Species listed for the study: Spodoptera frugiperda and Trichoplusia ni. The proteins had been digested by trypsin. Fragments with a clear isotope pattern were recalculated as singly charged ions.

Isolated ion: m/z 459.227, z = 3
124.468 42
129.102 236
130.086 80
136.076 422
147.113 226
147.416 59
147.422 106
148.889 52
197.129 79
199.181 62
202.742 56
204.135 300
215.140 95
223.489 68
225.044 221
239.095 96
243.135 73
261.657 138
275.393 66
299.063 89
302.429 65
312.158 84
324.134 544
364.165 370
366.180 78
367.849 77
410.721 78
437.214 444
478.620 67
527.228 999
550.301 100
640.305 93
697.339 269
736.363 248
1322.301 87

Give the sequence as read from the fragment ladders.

Precursor at m/z 459.227 and 3+, hence neutral mass 1374.659 Da.

From a start of water plus a proton (19.018), the y ions read from the C-terminal end:
y1 147.113: +128.095 = K
y2 204.135: +57.022 = G
y3 364.165: +160.030 = C(+57.02)
y4 527.228: +163.063 = Y
y5 640.305: +113.077 = L/I
y6 697.339: +57.034 = G
MH+ exceeds the last y ion by 678.33, corresponding to a gap that this step does not resolve

With a proton (1.007) as the starting point, the b ladder from the N-terminus reads:
b? 324.134: +323.127 = a mass that would fit H + W
b? 437.214: +113.080 = L/I
b? 550.301: +113.087 = L/I
b? 736.363: +186.062 = a mass that would fit W, or A + D, or E + G

From b 550.301, y 697.339 and the neutral mass: 129.03 = E

Sequence with mass gaps: [323.127]LLEGLYC[Carbamidomethyl]GK. Mass does not tell L from I, so L stands for either.

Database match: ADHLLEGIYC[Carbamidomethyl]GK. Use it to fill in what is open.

323.127 = ADH (calculated 323.123)
Total: 1374.660 Da calculated, 1374.659 Da from the precursor.

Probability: 99%
Annotation: 129.102 (y1-H2O) | 130.086 (y1-NH3) | 136.076 (imm. Y) | 147.113 (y1) | 204.135 (y2) | 215.140 (internal LE-CO) | 243.135 (internal LE) | 324.134 (b3) | 364.165 (y3) | 366.180 (internal DHL) | 437.214 (b4) | 527.228 (y4) | 550.301 (b5) | 640.305 (y5) | 697.339 (y6) | 736.363 (b7)